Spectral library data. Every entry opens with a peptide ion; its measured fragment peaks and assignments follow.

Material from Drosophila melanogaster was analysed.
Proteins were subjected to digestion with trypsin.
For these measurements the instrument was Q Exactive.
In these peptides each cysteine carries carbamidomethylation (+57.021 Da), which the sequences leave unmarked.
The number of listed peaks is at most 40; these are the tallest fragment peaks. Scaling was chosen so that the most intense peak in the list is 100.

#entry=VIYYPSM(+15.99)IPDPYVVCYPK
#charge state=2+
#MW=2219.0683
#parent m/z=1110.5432
mass/charge Height Annotation
136.076 26 imm. Y
185.165 15 a(2)
213.159 39 b(2)
226.155 4 y(2)-H2O
233.130 4 int. YP-CO
244.165 11 y(2)
261.123 4 int. YP
299.139 12 int. YY-CO
314.116 9 int. PSM(+15.99)-H2O
327.132 4 int. YY
331.201 17
332.127 22 int. PSM(+15.99)
360.191 3 int. PYV
376.223 45 b(3)
407.228 5 y(3)
417.217 10
426.201 3
445.211 25 int. PSM(+15.99)I
495.191 3 int. YPSM(+15.99)
511.293 7
544.278 3
567.260 11 y(4)
580.279 4
608.271 4
657.278 6
666.331 9 y(5)
707.342 3
765.391 6 y(6)
809.403 3
994.424 4
1025.510 46 y(8)
1027.506 4
1140.521 3
1237.591 100 y(10)
1239.585 10
1350.663 8 y(11)
1617.771 11
1681.797 53 y(14)
1683.761 5
1843.853 23
Probability: 0.99